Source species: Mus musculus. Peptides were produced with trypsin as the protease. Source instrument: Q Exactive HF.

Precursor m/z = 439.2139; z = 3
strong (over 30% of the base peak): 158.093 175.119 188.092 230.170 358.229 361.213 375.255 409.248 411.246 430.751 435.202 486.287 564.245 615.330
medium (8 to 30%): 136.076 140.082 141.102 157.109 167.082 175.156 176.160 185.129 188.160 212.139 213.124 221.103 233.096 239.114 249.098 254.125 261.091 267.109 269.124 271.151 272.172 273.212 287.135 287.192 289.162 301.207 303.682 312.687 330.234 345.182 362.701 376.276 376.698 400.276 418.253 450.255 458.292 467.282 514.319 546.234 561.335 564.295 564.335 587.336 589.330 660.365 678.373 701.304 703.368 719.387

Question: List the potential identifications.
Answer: {"[TMT6plex]-QQEHEMER": "firm"}

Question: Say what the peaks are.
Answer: y1 = 175.119; y3 = 435.202; y4 = 564.245; y5 = 701.304; b1 = 358.229; b2 = 486.287; b3 = 615.330; b4^2 = 376.698; y1-18 = 157.109; y1-17 = 158.093; y2-17 = 287.135; y4-18 = 546.234; a1 = 330.234; a2 = 458.292; a3 = 587.336; tag ion = 230.170

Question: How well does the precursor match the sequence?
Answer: Error in ppm: +0.7 (calculated m/z 439.2136).

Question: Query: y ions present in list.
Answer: y1, y3, y4 and y5.